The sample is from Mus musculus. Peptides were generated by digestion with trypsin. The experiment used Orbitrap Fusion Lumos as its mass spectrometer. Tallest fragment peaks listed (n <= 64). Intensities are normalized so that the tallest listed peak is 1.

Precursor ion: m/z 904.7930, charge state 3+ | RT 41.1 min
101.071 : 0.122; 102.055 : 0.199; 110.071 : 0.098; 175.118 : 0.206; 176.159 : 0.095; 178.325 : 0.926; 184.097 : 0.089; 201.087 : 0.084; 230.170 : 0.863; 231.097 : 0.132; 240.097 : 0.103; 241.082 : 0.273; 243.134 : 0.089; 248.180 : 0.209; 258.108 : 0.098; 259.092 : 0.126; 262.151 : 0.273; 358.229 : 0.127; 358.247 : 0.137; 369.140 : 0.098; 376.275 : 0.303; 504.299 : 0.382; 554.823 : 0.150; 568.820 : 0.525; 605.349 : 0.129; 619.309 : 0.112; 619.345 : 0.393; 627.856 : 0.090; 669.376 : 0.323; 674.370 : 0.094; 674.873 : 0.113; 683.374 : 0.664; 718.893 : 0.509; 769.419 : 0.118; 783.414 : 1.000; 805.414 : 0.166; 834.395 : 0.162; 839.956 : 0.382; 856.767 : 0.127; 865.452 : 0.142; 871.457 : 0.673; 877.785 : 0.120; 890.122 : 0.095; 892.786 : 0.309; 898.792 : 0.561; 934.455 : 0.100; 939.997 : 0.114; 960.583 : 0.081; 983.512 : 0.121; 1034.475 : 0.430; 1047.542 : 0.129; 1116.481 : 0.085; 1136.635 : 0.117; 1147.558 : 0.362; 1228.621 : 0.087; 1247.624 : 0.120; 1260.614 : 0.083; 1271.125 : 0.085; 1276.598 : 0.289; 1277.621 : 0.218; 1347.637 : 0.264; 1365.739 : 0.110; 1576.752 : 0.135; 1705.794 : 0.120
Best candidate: [+229.1629]-QK[+229.1629]YEETQAELEASQK[+100.0160]ESR - good
Modifications: a TMT 6/10/11-plex tag on the N-terminus, a TMT 6/10/11-plex tag on K2 and succinylation on K15; Chemical formula: C109[13C]8H188N28[15N]2O43; Error: -3.1 ppm; Intensity explained: 65%; Cleavages seen: 14 of 17; Organism: Mus musculus; Neutral mass: 2711.357 Da; Order not shown by the fragments: Y3-E4, E11-A12, K15-E16
Interpreted peaks:
y1 175.118
y2 262.151
y4 619.309
y6 834.395
y8 1034.475
y9 1147.558
y10 1276.598
y11 1347.637
y13 1576.752
y14 1705.794
b1 358.229
b2^2+ 358.247
b4^2+ 504.299
b5 1136.635
b5^2+ 568.820
b6^2+ 619.345
b7 1365.739
b7^2+ 683.374
b8^2+ 718.893
b9^2+ 783.414
b10^2+ 839.956
b12^2+ 939.997
b13^2+ 983.512
b14^2+ 1047.542
b7-H2O^2+ 674.370
precursor-H2O^3+ 898.792
internal-AE 201.087
internal-ET 231.097
internal-EE-H2O 241.082
internal-EL 243.134
internal-EE 259.092
imm. Q 101.071
imm. E 102.055
tag ion 230.170
b7-H2O^2+ M+1 674.873